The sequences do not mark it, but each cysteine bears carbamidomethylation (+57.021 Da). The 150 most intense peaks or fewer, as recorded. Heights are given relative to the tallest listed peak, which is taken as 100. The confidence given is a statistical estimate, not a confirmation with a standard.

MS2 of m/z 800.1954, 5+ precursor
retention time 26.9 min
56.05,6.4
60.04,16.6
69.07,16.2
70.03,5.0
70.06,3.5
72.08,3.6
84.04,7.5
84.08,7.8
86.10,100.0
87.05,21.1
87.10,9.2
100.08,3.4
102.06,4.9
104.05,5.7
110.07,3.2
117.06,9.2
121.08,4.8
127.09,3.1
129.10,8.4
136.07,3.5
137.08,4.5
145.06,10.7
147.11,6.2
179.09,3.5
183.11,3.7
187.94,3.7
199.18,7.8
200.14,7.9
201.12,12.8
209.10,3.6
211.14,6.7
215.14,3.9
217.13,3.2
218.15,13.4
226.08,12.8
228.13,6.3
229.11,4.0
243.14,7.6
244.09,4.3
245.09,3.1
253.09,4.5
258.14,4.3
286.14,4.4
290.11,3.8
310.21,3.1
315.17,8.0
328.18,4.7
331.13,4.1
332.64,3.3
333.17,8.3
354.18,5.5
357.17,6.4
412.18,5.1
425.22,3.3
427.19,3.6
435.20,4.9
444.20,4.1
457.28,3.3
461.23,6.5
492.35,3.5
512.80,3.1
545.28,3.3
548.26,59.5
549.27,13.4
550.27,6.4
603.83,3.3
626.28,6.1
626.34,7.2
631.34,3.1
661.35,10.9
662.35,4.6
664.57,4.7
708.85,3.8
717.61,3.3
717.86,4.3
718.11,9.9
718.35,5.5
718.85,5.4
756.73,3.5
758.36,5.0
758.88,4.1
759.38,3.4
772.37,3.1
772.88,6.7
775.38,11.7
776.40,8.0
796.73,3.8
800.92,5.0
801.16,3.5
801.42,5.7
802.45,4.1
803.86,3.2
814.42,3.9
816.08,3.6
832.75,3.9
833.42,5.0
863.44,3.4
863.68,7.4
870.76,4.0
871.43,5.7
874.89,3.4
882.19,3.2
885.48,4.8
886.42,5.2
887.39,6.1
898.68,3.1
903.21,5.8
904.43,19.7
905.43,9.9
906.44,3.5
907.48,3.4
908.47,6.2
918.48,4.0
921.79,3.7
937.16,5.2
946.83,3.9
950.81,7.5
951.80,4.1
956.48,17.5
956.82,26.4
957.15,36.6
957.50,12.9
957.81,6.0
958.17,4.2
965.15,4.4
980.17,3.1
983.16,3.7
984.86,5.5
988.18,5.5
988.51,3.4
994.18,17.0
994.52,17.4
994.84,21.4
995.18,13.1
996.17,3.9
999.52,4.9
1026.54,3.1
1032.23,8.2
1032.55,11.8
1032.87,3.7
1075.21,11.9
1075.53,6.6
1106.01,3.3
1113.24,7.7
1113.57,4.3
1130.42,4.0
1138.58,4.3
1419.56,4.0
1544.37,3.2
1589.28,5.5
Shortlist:
#1 SGLNLYDHLSAMLTNVLDKRPENAVDIIENISQDAK | 90%
Chemical formula: C172H282N48O59S
Calculated mass: 3996.0262 Da
Observed mass: 3995.941 Da
Order not shown by the fragments: S1-G2, N4-T14, N15-V16, L17-K19, R20-I27
Matched peaks: 147.11 y1 | 218.15 y2 | 333.17 y3 | 461.23 y4 | 548.26 y5 | 661.35 y6 | 775.38 y7 | 904.43 y8 | 956.48 y17++ | 756.73 y20+++ | 145.06 b2 | 258.14 b3 | 758.88 b14++ | 994.18 b27+++ | 129.10 y1-H2O | 201.12 y2-NH3 | 315.17 y3-H2O | 444.20 y4-NH3 | 758.36 y7-NH3 | 886.42 y8-H2O | 887.39 y8-NH3 | 999.52 y9-H2O | 354.18 b4-H2O | 60.04 a1 | 117.06 a2 | 290.11 internal SAM | 357.17 internal IEN | 412.18 internal PENA | 70.06 immonium P | 72.08 immonium V | 84.04 immonium E-H2O | 86.10 immonium L/I | 87.05 immonium N | 104.05 immonium M | 136.07 immonium Y | 87.10 immonium L/I iso1 | 549.27 y5 iso1 | 550.27 y5 iso2 | 662.35 y6 iso1 | 905.43 y8 iso1 | 906.44 y8 iso2 | 994.52 b27+++ iso1

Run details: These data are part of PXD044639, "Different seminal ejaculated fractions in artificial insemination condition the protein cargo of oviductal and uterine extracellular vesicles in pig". Sample organism: Sus scrofa domesticus. Sample conditions: strain: Large White x Landrace crossbred sows; time: day 6 after onset of estrus or insemination; method: Agilent 6550 Q-TOF, reversed-phase C18, positive ESI, auto MS/MS. Protease used: trypsin. The peptide ions were fragmented by CID.